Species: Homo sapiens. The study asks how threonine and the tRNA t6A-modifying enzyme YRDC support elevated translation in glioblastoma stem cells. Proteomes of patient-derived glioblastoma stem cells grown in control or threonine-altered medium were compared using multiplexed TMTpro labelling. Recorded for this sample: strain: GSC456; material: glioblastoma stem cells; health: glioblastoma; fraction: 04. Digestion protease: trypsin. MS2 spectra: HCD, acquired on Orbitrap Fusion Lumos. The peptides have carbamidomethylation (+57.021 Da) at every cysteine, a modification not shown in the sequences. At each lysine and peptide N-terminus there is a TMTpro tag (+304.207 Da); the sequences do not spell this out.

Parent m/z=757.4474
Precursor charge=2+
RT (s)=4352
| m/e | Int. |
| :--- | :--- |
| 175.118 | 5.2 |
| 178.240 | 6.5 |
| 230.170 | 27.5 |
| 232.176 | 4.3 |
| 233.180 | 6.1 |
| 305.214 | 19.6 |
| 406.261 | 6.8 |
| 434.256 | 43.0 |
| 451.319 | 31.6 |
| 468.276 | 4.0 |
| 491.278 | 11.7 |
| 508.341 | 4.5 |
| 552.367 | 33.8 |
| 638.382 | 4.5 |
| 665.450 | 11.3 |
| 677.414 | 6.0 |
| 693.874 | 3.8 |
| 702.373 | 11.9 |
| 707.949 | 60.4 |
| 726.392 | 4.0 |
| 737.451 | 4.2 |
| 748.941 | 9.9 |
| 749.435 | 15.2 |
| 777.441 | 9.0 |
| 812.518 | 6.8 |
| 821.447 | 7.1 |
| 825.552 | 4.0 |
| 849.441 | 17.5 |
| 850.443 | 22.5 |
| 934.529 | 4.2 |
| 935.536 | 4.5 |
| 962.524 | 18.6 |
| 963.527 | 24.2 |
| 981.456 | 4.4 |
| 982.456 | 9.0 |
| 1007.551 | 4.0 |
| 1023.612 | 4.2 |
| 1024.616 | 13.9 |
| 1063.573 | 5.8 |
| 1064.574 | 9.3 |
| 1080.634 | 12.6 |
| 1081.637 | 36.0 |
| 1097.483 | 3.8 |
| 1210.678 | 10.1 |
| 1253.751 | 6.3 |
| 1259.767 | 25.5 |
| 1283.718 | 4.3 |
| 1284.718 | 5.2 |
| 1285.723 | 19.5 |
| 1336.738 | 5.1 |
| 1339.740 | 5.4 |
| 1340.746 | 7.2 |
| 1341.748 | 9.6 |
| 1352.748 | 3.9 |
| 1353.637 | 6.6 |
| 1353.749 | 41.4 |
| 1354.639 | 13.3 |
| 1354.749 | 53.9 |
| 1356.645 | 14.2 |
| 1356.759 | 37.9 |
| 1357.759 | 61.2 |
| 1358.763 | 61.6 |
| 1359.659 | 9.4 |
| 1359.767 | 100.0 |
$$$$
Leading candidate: EGPNFITK
Probability correct: 99%
Calculated mass: 1512.8797 Da; Explained intensity: 24%; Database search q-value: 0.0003; Protein: Phosphorylase b kinase regulatory subunit beta (PHKB, Q93100); Residues: 751-758
Fragment assignments:
451.319,y1
552.367,y2
665.450,y3
812.518,y4
1023.612,y6
1080.634,y7
434.256,b1
491.278,b2
702.373,b4
849.441,b5
962.524,b6
1063.573,b7
406.261,a1
821.447,a5
934.529,a6
305.214,whole tag
935.536,a6 iso1